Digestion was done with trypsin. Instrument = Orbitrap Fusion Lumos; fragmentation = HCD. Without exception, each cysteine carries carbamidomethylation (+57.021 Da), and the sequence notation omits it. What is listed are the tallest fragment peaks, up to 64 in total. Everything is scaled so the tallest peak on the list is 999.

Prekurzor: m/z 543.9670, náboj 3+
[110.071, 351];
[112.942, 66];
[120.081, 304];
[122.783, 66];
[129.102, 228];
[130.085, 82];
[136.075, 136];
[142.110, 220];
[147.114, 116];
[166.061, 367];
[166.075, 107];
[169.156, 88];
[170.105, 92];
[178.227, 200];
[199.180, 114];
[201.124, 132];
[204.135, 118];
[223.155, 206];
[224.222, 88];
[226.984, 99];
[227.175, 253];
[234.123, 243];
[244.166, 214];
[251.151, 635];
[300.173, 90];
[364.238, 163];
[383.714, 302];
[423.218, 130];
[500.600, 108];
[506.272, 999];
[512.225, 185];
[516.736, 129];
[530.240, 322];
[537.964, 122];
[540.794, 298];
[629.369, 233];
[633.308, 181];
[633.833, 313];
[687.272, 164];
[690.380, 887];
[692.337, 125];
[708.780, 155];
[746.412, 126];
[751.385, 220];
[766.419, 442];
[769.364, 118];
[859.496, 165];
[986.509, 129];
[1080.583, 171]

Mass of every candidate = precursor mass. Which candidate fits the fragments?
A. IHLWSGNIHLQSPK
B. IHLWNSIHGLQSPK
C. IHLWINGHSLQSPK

B, namely IHLWNSIHGLQSPK. Matches among the b and y ions: 8 for A, 12 for B and 8 for C.

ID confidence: very strong
Ions assigned:
immonium H: 110.07
y1-H2O: 129.10
y1-NH3: 130.09
y1: 147.11
internal SI: 201.12
a2: 223.16
y2: 244.17
b2: 251.15
internal LW: 300.17
b3: 364.24
y7++: 383.71
y13+++: 506.27
precursor-H2O+++: 537.96
y10++: 540.79
y6: 629.37
y11++: 633.83
y12++: 690.38
b6: 751.39
y7: 766.42
y10: 1080.58